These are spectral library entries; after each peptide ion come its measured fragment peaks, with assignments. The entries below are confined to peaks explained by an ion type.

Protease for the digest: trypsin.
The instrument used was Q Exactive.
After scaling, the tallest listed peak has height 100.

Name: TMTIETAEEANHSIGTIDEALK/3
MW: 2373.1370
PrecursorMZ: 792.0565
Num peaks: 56
102.056 14 imm(E)
104.054 9 imm(M)
110.072 24 imm(H)
129.103 32 y1-H2O+
130.087 24 y1-NH3+
147.113 38 y1+
155.081 2 TA-H2O internal
157.134 10 AL-CO internal
173.092 9 TA internal
185.129 6 AL internal
187.144 74 TI-CO internal
197.129 9 TI-H2O internal
201.087 14 AE internal
201.123 3 SI internal
205.101 100 a2+
213.088 8 ET-H2O internal
215.085 7 b2-H2O+
215.140 31 TI internal
225.099 2 HS internal
229.118 5 ID internal
231.098 6 ET internal
233.096 64 b2+
242.186 2 y2-H2O+
243.134 7 IE internal
245.077 11 DE internal
259.093 4 EE internal
260.198 23 y2+
284.125 6 ETA-H2O internal
302.136 4 ETA internal
316.135 42 b3-H2O+
326.171 2 TIE-H2O internal
330.131 4 AEE internal
331.235 17 y3+
334.144 25 b3+
344.181 8 TIE internal
387.188 3 GTID internal
401.170 2 AEEA internal
429.210 3 b4-H2O+
431.177 3 ETAE internal
442.269 4 y4-H2O+
460.279 20 y4+
575.305 11 y5+
592.315 3 y11++
688.393 3 y6+
789.429 6 y7+
846.459 35 y8+
849.427 2 y16++
899.952 2 y17++
900.443 6 b17++
959.545 14 y9+
1046.582 33 y10+
1183.627 10 y11+
1297.662 7 y12+
1626.789 8 y15+
1909.912 14 y18-H2O+
1927.918 19 y18+
How sure: 0.99